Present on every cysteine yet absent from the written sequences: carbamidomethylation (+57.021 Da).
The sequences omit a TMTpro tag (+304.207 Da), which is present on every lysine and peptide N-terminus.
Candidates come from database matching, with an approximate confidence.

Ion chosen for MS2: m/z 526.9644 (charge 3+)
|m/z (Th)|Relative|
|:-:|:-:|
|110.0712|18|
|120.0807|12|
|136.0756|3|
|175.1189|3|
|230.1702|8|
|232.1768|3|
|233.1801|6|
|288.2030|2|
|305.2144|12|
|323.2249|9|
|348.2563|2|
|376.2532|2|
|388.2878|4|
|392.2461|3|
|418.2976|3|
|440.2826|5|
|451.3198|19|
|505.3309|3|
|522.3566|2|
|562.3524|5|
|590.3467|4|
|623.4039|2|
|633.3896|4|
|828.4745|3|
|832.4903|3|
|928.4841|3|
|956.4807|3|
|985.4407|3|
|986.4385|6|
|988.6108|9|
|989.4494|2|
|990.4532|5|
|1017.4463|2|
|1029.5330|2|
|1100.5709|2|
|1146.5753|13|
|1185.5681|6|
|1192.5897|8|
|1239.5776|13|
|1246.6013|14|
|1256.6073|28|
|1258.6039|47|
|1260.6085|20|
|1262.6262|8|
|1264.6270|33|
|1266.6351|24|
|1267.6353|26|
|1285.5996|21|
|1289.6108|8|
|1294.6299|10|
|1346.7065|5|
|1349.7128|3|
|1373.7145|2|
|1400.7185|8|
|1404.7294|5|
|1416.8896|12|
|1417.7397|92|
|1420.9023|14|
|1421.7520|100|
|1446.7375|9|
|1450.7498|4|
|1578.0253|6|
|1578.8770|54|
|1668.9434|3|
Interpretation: unidentified

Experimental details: The sample material stems from Rattus norvegicus. Recorded for this sample: material: hippocampus; time: aged (70 weeks old at start); tmt mix: ethanol gavage and water gavage rats; fraction: 6. The proteins had been digested by trypsin. Spectrometer: Q Exactive HF.